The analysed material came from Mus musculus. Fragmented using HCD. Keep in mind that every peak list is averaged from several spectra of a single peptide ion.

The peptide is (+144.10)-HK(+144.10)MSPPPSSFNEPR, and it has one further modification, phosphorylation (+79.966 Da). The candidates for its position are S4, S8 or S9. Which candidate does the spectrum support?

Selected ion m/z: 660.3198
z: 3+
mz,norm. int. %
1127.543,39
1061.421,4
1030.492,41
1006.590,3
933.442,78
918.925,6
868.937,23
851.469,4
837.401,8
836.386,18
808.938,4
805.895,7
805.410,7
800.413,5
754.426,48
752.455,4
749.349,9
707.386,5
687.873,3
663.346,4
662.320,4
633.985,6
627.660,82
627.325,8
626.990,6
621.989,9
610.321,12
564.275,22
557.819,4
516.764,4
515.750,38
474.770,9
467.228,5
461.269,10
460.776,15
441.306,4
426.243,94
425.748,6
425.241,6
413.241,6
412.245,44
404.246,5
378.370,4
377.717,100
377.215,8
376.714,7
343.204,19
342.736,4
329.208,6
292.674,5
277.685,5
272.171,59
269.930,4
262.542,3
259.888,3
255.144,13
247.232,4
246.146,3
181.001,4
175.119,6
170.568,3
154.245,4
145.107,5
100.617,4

The evidence from y8 at 933.442, y9 at 1030.492 and y10 at 1127.543 fits S4 and not S8. Compatible with y8 at 933.442, y9 at 1030.492 and y10 at 1127.543: S4. Not compatible: S9. With the modification at S4, the peptide reads (+144.10)-HK(+144.10)MS(+79.97)PPPSSFNEPR.

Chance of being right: 99%
Peak annotations:
  145.107 whole tag
  175.119 y1
  255.144 y2-NH3
  272.171 y2
  277.685 b2++
  343.204 b3++
  377.717 b4-H3PO4++
  404.246 K(+144.10)M internal
  426.243 b5-H3PO4++
  467.228 y8++
  474.770 b6-H3PO4++
  515.750 y9++
  564.275 y10++
  610.321 b9-H3PO4++
  627.660 p-H3PO4+++
  662.320 y5
  749.349 y6
  754.426 b4-H3PO4
  800.413 y13-H3PO4++
  805.410 b12-H3PO4++
  836.386 y7
  837.401 y7 isotope
  851.469 b5-H3PO4
  933.442 y8
  1030.492 y9
  1127.543 y10